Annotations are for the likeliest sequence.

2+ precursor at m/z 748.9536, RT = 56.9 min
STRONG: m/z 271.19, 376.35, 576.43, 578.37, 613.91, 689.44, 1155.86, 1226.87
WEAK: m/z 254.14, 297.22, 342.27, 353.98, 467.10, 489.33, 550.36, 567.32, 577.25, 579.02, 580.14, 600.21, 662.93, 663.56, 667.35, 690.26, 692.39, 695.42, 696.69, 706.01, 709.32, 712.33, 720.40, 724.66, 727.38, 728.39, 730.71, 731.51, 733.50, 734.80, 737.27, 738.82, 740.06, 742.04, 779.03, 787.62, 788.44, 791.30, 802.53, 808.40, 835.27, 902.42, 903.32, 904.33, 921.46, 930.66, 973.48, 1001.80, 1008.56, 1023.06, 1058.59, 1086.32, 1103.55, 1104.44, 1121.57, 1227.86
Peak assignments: 376.35 y1, 489.33 y2, 576.43 y3, 689.44 y4, 802.53 y5, 930.66 y6, 1058.59 y8, 1155.86 y9, 578.37 y9++, 1226.87 y10, 613.91 y10++, 271.19 b3, 342.27 b4, 567.32 b7, 695.42 b8, 808.40 b9, 921.46 b10, 1008.56 b11, 1121.57 b12, 550.36 b7-NH3, 791.30 b9-NH3, 1103.55 b12-H2O, 740.06 p-H2O++, 577.25 y3 M+1, 690.26 y4 M+1, 1104.44 b12-H2O M+1, 1227.86 y10 M+1
Top hit: NGVAPGAQILSIK[+229.1629] [secure, 99%]
Modified residues: a TMT 6/10/11-plex tag on K13; Formula: C64[13C]4H118N17[15N]O19; Cleavages seen: 9 of 12; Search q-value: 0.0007; Observed mass: 1495.893 Da; Residues the ladder does not order: N1-V3, G6-A7

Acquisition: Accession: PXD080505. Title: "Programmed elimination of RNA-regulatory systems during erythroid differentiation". Species in the dataset: Homo sapiens and Mus musculus. Recorded for this sample: material: sorted blood reticulocytes; method: TMT multiplexed, SPS-MS3 with FAIMS; fraction: BPRP fraction 07. Proteins were digested with trypsin. Fragmented by CID. Fragment m/z values are accurate only to about 0.5.